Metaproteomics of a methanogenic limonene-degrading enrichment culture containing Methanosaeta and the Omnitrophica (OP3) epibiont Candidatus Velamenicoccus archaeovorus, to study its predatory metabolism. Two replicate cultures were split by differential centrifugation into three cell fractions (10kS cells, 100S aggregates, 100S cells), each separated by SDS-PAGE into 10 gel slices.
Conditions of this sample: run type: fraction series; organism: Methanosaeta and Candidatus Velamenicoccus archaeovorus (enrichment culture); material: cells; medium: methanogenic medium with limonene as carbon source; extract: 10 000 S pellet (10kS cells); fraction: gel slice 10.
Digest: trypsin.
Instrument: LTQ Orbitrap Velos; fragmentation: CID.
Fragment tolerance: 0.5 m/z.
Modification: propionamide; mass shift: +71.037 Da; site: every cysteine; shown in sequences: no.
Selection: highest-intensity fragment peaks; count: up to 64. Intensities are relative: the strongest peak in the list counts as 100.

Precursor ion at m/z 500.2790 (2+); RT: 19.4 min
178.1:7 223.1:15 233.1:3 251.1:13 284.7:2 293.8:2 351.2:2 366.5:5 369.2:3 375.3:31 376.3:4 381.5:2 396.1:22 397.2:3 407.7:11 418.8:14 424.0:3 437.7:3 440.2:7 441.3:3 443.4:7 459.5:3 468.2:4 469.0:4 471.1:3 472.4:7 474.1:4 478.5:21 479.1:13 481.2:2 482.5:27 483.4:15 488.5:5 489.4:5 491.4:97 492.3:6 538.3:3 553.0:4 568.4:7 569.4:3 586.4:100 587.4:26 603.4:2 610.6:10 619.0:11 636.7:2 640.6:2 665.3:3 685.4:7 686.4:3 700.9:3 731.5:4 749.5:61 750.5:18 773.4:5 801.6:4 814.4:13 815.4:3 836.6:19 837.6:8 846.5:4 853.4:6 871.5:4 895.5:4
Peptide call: YSYPLTKK
Chance of being right: 99%
Modified residues: none | Chemical formula: C48H74N10O13 | Monoisotopic mass: 998.5437 Da | Error: -0.2 ppm | Matched intensity: 63% | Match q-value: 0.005 | Precursor neutral mass: 998.543 Da
Interpreted peaks: 586.4 y5 | 749.5 y6 | 375.3 y6 2+ | 836.6 y7 | 418.8 y7 2+ | 251.1 b2 | 853.4 b7 | 472.4 y4-NH3 | 568.4 y5-H2O | 731.5 y6-H2O | 233.1 b2-H2O | 396.1 b3-H2O | 223.1 a2 | 491.4 precursor-H2O 2+ | 397.2 b3-H2O M+1 | 587.4 y5 M+1 | 750.5 y6 M+1 | 837.6 y7 M+1